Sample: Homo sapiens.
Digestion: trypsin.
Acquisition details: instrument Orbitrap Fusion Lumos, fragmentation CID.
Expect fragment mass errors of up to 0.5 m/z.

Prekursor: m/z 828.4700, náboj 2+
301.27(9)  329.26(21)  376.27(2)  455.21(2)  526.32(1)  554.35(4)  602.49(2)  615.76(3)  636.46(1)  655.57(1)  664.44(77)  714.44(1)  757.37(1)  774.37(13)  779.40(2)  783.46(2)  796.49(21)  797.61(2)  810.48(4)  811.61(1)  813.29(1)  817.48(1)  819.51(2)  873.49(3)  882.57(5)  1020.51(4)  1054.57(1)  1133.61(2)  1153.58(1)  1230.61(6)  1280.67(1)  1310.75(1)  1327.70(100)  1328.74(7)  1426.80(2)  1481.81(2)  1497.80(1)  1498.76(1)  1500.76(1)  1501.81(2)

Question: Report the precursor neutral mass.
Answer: M = (m/z − 1.00728) × 2 = 1654.925 Da.

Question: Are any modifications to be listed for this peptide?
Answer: Yes, specifically a TMT 6/10/11-plex tag on the N-terminus.

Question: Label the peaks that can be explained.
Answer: 774.37 y7; 873.49 y8; 1020.51 y9; 1230.61 y11; 615.76 y11++; 1327.70 y12; 664.44 y12++; 329.26 b1; 636.46 b4; 783.46 b5; 882.57 b6; 1481.81 b12; 301.27 a1; 819.51 precursor-H2O++; 1328.74 y12 iso1

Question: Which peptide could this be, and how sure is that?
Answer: (tmt)-VPPLFVPQGTSER
Confidence in the match: confident
Could also be: none

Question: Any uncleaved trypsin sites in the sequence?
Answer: None.

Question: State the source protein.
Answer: Protein mono-ADP-ribosyltransferase PARP12 (PARP12, Q9H0J9), residues 243 to 255.

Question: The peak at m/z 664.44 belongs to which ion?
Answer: You are looking at y12++ at m/z 664.44, which corresponds to the last 12 residues (PPLFVPQGTSER), charge 2+.